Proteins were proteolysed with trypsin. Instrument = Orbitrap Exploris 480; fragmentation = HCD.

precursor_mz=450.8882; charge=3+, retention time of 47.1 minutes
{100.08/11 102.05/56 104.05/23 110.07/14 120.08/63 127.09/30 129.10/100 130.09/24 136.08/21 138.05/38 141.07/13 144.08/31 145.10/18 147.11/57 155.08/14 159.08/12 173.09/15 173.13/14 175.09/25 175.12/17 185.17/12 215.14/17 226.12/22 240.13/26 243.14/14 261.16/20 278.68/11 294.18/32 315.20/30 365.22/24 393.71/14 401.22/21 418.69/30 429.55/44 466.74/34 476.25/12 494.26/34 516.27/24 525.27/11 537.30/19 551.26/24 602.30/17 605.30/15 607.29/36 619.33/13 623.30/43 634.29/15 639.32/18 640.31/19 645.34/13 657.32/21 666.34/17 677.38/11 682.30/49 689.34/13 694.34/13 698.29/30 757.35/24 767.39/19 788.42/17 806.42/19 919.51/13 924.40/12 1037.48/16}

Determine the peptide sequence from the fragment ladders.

Precursor m/z 450.8882 at 3+ works out to 1349.643 Da neutral mass.

y series (read from the C-terminus; start 19.018, water plus a proton):
y1 147.11: +128.09 = K
y2 294.18: +147.07 = F
y3 365.22: +71.04 = A
y4 494.26: +129.04 = E
y5 623.30: +129.04 = E
y6 694.34: +71.04 = A
y8 924.40: +230.06 = perhaps D + D
y9 1037.48: +113.08 = L/I
Final y -> MH+: 313.17 = an unassigned stretch

What the steps support is {313.17}L{230.06}AEEAFK; they leave the rest open. Any L could be I.

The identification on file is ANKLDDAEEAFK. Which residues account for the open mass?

- ANK: calculated 313.175, observed 313.17
- DD: calculated 230.054, observed 230.06
Calculated mass 1349.646 Da; observed 1349.643 Da.

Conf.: firm
Assigned peaks: 102.05 immonium E; 120.08 immonium F; 129.10 y1-H2O; 130.09 y1-NH3; 147.11 y1; 294.18 y2; 365.22 y3; 476.25 y4-H2O; 494.26 y4; 525.27 b5-NH3; 605.30 y5-H2O; 623.30 y5; 639.32 b6-H2O; 640.31 y11 2+; 657.32 b6; 694.34 y6; 924.40 y8; 1037.48 y9